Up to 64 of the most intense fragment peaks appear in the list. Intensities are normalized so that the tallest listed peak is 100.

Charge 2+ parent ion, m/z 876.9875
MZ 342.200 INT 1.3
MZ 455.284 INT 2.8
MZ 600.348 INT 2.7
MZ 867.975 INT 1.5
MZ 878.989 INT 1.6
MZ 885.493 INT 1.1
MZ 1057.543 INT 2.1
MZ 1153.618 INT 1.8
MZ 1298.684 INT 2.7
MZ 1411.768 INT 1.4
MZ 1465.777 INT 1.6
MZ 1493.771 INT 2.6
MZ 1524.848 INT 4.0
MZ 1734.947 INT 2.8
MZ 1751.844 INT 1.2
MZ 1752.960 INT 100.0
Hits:
1. LDLLLQGDREPGWLK: 99%
PTMs: none
Molecular formula: C80H129N21O23
Intensity explained: 96%
Backbone bonds with an ion: 7 of 14
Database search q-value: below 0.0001
Order not shown by the fragments: L1-D2, L5-Q6, G7-D8, R9-E10, P11-W13, L14-K15
Fragment annotation: [(600.348, "y5"), (885.493, "y7 +RE"), (1057.543, "y9 +GD"), (1298.684, "y11 +LQ"), (1411.768, "y12 +L"), (1524.848, "y13 +L"), (342.200, "b3 +LDL"), (455.284, "b4 +L"), (1153.618, "b10"), (1493.771, "b13 +PGW"), (1465.777, "a13"), (867.975, "parent-H2O^2"), (1752.960, "parent")]

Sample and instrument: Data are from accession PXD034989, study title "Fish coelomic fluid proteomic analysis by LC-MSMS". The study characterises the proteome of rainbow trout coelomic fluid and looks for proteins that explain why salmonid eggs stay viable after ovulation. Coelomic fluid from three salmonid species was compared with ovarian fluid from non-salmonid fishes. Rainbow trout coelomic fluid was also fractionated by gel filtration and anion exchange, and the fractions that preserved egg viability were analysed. Digestion of the proteins employed trypsin. The spectra were recorded on timsTOF Pro.